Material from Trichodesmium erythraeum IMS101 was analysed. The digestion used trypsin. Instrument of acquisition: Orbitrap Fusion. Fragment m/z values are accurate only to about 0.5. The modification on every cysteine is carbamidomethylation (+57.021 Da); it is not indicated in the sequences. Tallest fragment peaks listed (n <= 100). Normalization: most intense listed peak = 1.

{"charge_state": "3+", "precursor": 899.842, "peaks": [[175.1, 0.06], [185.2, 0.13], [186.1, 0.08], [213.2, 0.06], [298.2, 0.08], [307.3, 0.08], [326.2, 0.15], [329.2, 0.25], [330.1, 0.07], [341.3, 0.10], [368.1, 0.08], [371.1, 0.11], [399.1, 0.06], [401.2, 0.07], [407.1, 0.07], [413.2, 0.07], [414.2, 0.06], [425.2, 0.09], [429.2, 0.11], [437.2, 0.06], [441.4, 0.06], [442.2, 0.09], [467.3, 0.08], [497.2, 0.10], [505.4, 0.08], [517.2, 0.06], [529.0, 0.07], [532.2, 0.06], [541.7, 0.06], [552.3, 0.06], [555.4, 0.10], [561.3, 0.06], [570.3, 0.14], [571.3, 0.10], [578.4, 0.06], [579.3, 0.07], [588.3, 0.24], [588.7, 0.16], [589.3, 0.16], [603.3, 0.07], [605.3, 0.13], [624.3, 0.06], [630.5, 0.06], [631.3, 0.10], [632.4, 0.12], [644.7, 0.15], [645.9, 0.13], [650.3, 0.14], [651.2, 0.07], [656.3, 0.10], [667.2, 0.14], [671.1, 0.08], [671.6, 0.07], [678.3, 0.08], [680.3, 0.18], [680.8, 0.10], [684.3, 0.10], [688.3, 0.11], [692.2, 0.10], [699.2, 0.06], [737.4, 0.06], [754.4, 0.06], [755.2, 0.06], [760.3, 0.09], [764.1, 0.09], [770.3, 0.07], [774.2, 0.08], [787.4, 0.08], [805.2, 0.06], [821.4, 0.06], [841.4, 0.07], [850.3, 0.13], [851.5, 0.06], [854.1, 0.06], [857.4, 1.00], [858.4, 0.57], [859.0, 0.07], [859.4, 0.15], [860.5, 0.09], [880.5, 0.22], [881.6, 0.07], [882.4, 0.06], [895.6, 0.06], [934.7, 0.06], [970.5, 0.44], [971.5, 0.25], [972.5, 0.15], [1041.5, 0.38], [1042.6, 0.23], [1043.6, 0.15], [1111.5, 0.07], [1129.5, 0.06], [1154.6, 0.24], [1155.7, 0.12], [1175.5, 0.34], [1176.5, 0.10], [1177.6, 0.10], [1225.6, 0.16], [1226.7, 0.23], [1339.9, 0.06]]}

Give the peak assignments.
857.4 [y7], 858.4 [y7 M+1], 970.5 [y8], 1041.5 [y9], 1175.5 [b11], 971.5 [y8 M+1], 1154.6 [y10], 1042.6 [y9 M+1], 680.3 [b13^2], 1225.6 [y11], 326.2 [b3], 644.7 [b12^2], 185.2 [a2], 1155.7 [y10 M+1], 429.2 [y7^2], 631.3 [y5], 1176.5 [b11 M+1], 760.3 [y6], 298.2 [a3], 401.2 [y3], 413.2 [b4], 175.1 [y1]

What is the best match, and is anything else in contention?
{"LVISASM[Oxidation]TVQELALALAIPETEIIR": 0.99}